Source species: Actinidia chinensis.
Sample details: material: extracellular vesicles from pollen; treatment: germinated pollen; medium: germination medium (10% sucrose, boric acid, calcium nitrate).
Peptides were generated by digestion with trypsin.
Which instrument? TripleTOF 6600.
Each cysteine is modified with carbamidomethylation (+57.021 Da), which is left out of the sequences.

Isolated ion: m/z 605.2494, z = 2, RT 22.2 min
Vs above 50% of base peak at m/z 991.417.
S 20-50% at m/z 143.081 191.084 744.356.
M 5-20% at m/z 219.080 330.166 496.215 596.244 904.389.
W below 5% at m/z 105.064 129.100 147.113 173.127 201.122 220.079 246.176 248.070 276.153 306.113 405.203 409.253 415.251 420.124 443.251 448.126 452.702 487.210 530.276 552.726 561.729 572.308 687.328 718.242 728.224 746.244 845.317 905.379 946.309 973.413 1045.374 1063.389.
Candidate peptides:
#1 SMSCGDYYVK | 0.99
Share of listed intensity explained: 81%
Bond coverage: 7 of 9
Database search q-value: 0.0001
Peak identities: [(147.11, "y1"), (191.08, "a2"), (219.08, "b2"), (248.07, "internal SC"), (306.11, "b3"), (452.70, "y7^2"), (487.21, "y8-H2O^2"), (496.22, "y8^2"), (552.73, "y9-H2O^2"), (561.73, "y9^2"), (572.31, "y4"), (596.24, "parent-H2O^2"), (687.33, "y5"), (744.36, "y6"), (904.39, "y7"), (946.31, "b8-H2O"), (973.41, "y8-H2O"), (991.42, "y8"), (1045.37, "b9-H2O"), (1063.39, "b9")]